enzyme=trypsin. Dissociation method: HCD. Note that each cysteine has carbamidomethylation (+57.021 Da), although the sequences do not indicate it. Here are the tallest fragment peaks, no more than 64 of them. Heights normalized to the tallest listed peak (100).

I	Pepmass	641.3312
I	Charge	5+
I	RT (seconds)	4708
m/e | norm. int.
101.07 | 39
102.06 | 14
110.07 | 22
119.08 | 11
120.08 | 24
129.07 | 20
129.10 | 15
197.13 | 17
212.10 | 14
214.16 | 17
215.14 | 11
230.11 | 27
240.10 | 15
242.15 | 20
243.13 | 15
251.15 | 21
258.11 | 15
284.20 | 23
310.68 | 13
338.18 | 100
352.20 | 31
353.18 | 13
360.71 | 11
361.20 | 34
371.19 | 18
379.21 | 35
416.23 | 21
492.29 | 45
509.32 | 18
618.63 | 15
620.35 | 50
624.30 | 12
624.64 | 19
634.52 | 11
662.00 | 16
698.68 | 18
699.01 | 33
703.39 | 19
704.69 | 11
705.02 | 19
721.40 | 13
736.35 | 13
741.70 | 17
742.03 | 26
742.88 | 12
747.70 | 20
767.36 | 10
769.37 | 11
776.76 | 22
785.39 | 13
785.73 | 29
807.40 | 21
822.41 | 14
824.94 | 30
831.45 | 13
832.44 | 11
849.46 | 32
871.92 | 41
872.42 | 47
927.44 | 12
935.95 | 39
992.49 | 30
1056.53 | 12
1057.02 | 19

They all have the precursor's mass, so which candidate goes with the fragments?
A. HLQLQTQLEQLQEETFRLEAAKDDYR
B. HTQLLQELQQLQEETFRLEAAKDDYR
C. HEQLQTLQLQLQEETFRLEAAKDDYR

Answer: A
b and y ions matched in the spectrum: 21 for A, 13 for B and 11 for C.

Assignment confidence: 99%
Fragment annotation:
- y2, 338.18
- y6, 767.36
- y12^2, 742.88
- y13^2, 807.40
- y14^2, 871.92
- y15^2, 935.95
- y15^3, 624.30
- y16^2, 992.49
- y16^3, 662.00
- y17^2, 1056.53
- y17^3, 704.69
- y18^3, 747.70
- y19^3, 785.39
- b2, 251.15
- b3, 379.21
- b4, 492.29
- b5, 620.35
- b5^2, 310.68
- b6, 721.40
- b6^2, 361.20
- b7, 849.46
- y15-NH3^2, 927.44
- b6-H2O, 703.39
- b6-H2O^2, 352.20
- b7-H2O, 831.45
- b7-H2O^2, 416.23
- QT-H2O internal, 212.10
- LQ-CO internal, 214.16
- LE-CO internal, 215.14
- QT internal, 230.11
- EQ-H2O internal, 240.10
- LQ internal, 242.15
- LE internal, 243.13
- EQ internal, 258.11
- QLE-H2O internal, 353.18
- QLE internal, 371.19
- Q immonium, 101.07
- E immonium, 102.06
- H immonium, 110.07
- F immonium, 120.08
- y15^3 isotope, 624.64
- y17^3 isotope, 705.02
- y19^3 isotope, 785.73
- y14^2 isotope, 872.42
- y17^2 isotope, 1057.02